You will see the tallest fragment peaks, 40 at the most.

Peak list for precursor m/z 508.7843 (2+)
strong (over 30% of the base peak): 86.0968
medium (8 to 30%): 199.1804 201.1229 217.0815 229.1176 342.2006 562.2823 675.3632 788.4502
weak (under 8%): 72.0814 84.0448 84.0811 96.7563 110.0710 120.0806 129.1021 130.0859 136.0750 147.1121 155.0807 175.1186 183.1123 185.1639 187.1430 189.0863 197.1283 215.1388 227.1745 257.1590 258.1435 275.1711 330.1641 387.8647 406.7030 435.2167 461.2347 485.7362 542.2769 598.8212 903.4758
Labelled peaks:
84.0448	imm. E-H2O
84.0811	imm. K-NH3
86.0968	imm. L/I
129.1021	y1-H2O
130.0859	y1-NH3
147.1121	y1
187.1430	internal IT-CO
197.1283	internal IT-H2O
199.1804	internal LI-CO
201.1229	a2
215.1388	internal IT
227.1745	internal LI
229.1176	b2
257.1590	y2-H2O
258.1435	y2-NH3
275.1711	y2
342.2006	b3
461.2347	y4
562.2823	y5
675.3632	y6
788.4502	y7
903.4758	y8
Peptide matches:
#1 IDLITGEQK [0.99]
Modified residues: none
Formula: C44H77N11O16
Theoretical neutral mass: 1015.5550 Da
Explained intensity: 75%
Cleavages seen: 7 of 8
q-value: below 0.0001
From protein: Glutathione transferase (TRIADDRAFT_64171, B3S556)
Location: 34-42
Precursor neutral mass: 1015.554 Da

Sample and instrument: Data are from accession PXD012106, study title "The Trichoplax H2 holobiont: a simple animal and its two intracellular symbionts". Sample organism: Trichoplax sp. H2. Conditions of this sample: material: whole animals. Proteins were digested with trypsin. MS/MS on Q Exactive, fragmentation by HCD.